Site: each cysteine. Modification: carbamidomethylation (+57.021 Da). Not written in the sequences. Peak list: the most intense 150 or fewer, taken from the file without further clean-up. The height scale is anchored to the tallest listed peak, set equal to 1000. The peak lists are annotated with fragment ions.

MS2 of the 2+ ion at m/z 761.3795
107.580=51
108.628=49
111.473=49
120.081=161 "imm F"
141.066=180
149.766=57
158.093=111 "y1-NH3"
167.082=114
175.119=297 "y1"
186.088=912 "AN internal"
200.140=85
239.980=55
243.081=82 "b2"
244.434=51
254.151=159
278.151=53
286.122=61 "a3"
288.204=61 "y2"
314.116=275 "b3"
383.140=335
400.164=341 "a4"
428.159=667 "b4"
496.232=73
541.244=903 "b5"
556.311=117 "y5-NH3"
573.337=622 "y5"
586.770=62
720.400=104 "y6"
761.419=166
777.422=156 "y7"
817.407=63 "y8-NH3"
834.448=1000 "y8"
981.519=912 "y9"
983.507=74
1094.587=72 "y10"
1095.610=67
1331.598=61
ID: (pyro)-QMANLFGGFPTSLR (confidence 0.99)
Modifications: cyclisation to pyroglutamate on the N-terminus; Elemental formula: C69H104N18O19S; Explained intensity: 80%; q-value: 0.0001; From protein: Hsp20/alpha crystallin family protein (ibpA1, Q0KBR3); Position in protein: 20-33; Order not shown by the fragments: Q1-M2, P10-S12

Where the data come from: The sample originates from Cupriavidus necator H16. Conditions of this sample: strain: Re2058/pCB113 (derived from H16); material: promoter pull-down eluate from crude protein extract; medium: mineral salts medium with canola oil and urea; treatment: promoter DNA pull-down. Proteins were digested with trypsin. The data come from Q Exactive HF. These are deconvoluted peaks, so an ion of higher charge, the precursor included, can appear at its 1+ m/z.